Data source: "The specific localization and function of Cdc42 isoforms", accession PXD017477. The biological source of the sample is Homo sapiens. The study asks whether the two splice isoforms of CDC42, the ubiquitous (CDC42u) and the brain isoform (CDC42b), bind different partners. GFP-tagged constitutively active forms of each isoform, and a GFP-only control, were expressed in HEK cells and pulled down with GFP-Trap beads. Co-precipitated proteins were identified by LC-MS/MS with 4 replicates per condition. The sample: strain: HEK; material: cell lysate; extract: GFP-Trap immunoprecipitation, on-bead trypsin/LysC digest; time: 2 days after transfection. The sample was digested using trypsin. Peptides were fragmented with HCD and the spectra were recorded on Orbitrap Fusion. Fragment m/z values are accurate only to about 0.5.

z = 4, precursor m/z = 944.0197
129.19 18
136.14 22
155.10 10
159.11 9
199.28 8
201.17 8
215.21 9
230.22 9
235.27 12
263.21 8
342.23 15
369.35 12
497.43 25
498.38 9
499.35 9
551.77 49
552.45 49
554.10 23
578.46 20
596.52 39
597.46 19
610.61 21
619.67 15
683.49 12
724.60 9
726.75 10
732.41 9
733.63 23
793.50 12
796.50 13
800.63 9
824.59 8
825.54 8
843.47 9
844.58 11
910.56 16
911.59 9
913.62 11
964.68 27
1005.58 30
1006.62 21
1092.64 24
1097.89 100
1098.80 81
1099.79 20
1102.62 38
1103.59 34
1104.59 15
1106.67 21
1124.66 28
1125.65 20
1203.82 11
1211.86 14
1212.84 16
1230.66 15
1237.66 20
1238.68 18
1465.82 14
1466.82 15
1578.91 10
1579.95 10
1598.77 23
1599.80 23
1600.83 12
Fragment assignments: 793.50 (y6), 1005.58 (y8), 1102.62 (y9), 551.77 (y9++), 1230.66 (y10), 1598.77 (y14), 913.62 (y16++), 1097.89 (y20++), 732.41 (y20+++), 1211.86 (y22++), 263.21 (b2), 683.49 (b6), 342.23 (b6++), 796.50 (b7), 910.56 (b8), 1124.66 (b10), 1237.66 (b11), 619.67 (b11++), 1465.82 (b13), 733.63 (b13++), 1578.91 (b14), 129.19 (y1-H2O), 1106.67 (b10-H2O), 235.27 (a2), 136.14 (immonium Y), 911.59 (b8 13C), 1103.59 (y9 13C), 1125.65 (b10 13C), 1238.68 (b11 13C), 1466.82 (b13 13C), 1579.95 (b14 13C), 1599.80 (y14 13C)
Candidates:
1) VYSPHVLNLTLIDLPGITKVPVGDQPPDIEYQIK with an M+1 precursor [high]
Formula: C175H279N41O51 | Cleavages seen: 15 of 33 | Source protein: Dynamin-2 (DNM2, P50570) | Taxon: Homo sapiens | Neutral mass: 3772.050 Da (M+1 peak)